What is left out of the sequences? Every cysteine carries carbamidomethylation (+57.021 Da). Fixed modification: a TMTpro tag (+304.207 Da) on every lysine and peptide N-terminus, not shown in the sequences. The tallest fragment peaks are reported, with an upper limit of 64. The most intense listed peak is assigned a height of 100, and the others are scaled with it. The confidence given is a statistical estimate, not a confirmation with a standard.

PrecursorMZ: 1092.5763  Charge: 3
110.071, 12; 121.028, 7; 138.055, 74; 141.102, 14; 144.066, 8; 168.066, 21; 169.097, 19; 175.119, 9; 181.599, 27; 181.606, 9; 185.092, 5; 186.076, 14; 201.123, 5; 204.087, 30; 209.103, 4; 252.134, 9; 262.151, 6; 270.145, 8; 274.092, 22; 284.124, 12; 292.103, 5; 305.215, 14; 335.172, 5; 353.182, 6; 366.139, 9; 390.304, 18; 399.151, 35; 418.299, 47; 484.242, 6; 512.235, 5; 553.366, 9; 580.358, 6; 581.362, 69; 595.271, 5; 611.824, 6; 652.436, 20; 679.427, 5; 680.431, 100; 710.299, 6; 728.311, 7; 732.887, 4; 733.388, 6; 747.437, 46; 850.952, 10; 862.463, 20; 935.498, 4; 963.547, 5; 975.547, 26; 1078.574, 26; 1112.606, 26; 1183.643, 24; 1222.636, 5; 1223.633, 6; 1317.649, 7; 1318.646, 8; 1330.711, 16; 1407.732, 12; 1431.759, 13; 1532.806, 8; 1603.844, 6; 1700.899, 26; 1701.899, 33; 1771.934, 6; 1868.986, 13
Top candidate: IYVPADDLTDPAPATTFAHLDATTVLSR, probability 0.99
Calculated mass: 3274.7046 Da; Mass error: +0.7 ppm; Explained intensity: 69%; Bonds covered: 19 of 27; Taxon: Mus musculus; Cleavage: one end was not made by the enzyme
Assignments: 680.431 -> b3, 581.362 -> b2, 418.299 -> b1, 747.437 -> y7, 399.151 -> int. PADD, 1701.899 -> y16 isotope, 1112.606 -> y10, 1700.899 -> y16, 1078.574 -> b7, 975.547 -> y9, 1183.643 -> y11, 652.436 -> a3, 862.463 -> y8, 169.097 -> int. PA, 390.304 -> a1, 1330.711 -> y12, 141.102 -> int. PA-CO, 305.215 -> intact tag, 1431.759 -> y13, 1868.986 -> y18, 1407.732 -> b10, 110.071 -> Imm-H, 284.124 -> int. PAD, 850.952 -> y16++, 252.134 -> int. PAT-H2O, 553.366 -> a2, 175.119 -> y1, 270.145 -> int. PAT, 1532.806 -> y14, 1603.844 -> y15, 1771.934 -> y17, 262.151 -> y2, 963.547 -> b6, 512.235 -> int. PADDL, 201.123 -> int. TV, 209.103 -> int. AH

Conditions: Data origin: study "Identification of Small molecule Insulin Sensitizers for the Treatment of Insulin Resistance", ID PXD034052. Derived from Mus musculus. The sample: multiplex: pooled TMTpro-16plex channels of mixed experimental conditions. Proteins were proteolysed with trypsin. The peptide ions were fragmented by HCD; the mass spectrometer was Orbitrap Eclipse.